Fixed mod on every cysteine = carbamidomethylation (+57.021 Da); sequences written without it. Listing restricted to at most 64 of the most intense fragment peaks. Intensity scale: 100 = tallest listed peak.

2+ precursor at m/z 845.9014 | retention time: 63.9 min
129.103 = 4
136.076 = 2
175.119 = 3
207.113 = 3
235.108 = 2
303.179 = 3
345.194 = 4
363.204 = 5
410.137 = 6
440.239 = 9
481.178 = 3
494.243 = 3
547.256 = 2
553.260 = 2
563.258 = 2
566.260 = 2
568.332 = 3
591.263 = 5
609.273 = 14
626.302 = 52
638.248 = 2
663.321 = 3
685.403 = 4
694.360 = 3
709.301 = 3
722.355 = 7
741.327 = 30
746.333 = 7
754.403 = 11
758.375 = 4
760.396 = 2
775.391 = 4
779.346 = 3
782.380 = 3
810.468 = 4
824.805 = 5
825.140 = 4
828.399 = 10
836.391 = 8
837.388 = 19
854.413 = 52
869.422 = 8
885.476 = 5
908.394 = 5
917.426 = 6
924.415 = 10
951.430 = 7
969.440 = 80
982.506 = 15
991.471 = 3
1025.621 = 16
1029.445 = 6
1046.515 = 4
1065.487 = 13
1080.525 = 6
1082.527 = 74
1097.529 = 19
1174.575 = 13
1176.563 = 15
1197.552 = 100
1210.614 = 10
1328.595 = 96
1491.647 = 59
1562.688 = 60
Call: KAYMDIDIDGEHAGR
Estimated probability: 0.99
Monoisotopic mass: 1689.7781 Da; Bonds covered: 12 of 14; Precursor neutral mass: 1689.788 Da
Annotated peaks: 1197.552 y11 | 1328.595 y12 | 969.440 y9 | 1082.527 y10 | 1562.688 y14 | 1491.647 y13 | 626.302 y6 | 854.413 y8 | 741.327 y7 | 837.388 b7 | 609.273 b5 | 1065.487 b9 | 440.239 y4 | 951.430 y9-18 | 746.333 y13(2+) | 722.355 b6 | 410.137 internal YMD | 363.204 b3 | 591.263 b5-18 | 345.194 b3-18 | 481.178 internal AYMD | 694.360 a6 | 175.119 y1 | 494.243 b4 | 207.113 internal AY-28 | 303.179 y3 | 235.108 internal AY | 136.076 Y immonium

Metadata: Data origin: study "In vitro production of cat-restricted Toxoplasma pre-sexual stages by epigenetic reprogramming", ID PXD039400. Species listed for the study: Homo sapiens and Toxoplasma gondii RH. Recorded for this sample: strain: RH AP2XII-1 mAID / AP2XI-2 mAID; material: infected human foreskin fibroblast cells; genotype: AP2XII-1 and AP2XI-2 conditional double knockdown (auxin-inducible degron); treatment: indole-3-acetic acid (AP2 depletion); time: 48 h; medium: DMEM with 10% fetal bovine serum. The enzyme used for digestion was trypsin. Measurements were performed with Q Exactive HF as the instrument.